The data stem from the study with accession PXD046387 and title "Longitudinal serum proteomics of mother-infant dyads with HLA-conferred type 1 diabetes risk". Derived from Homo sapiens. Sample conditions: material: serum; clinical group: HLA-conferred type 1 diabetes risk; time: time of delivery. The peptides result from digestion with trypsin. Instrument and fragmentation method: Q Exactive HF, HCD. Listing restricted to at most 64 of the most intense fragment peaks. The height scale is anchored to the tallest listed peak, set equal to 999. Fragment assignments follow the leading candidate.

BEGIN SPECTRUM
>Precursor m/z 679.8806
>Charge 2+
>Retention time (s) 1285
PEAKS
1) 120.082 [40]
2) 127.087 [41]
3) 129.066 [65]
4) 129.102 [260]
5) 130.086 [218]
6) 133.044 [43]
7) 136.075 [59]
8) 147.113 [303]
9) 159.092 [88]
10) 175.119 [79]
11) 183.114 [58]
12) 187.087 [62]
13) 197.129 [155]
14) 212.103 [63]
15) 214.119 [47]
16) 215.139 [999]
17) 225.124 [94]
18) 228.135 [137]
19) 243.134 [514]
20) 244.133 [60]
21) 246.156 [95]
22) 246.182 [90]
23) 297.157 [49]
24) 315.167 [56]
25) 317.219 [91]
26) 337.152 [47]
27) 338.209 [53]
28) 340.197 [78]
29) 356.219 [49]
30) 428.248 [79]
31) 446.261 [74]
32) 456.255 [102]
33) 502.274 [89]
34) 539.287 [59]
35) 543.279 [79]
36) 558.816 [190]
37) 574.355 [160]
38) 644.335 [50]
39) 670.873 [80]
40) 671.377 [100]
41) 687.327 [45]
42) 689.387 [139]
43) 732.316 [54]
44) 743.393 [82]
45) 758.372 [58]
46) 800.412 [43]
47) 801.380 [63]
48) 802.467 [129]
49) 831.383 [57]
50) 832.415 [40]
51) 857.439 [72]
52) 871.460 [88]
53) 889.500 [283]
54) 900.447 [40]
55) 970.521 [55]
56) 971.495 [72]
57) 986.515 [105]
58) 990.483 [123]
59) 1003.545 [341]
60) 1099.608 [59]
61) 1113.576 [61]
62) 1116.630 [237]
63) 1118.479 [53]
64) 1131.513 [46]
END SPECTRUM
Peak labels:
m/z 147.113: y1 +K
m/z 246.182: y2 +V
m/z 317.219: y3 +A
m/z 446.261: y4 +E
m/z 574.355: y5 +K
m/z 689.387: y6 +D
m/z 802.467: y7 +L
m/z 889.500: y8 +S
m/z 1003.545: y9 +N
m/z 502.274: y9++
m/z 1116.630: y10 +L
m/z 558.816: y10++
m/z 243.134: b2 +EI
m/z 356.219: b3 +L
m/z 1113.576: b10
m/z 129.102: y1-H2O
m/z 130.086: y1-NH3
m/z 428.248: y4-H2O
m/z 986.515: y9-NH3
m/z 1099.608: y10-NH3
m/z 225.124: b2-H2O
m/z 338.209: b3-H2O
m/z 539.287: b5-H2O
m/z 215.139: a2
m/z 670.873: prec-H2O++
m/z 228.135: internal LN
m/z 297.157: internal LNS-H2O
m/z 315.167: internal LNS
m/z 671.377: prec-H2O++ M+1
Match: EILNSLDKEAVK
Chance of being right: 0.99
Chemical formula: C59H103N15O21
Error: +1.0 ppm
Explained intensity: 69%
Backbone bonds with an ion: 10 of 11
Protein match: Pregnancy zone protein (PZP, P20742)
Protein positions: 1171-1182
Species: Homo sapiens
Order not fixed by the main ion series: E1-I2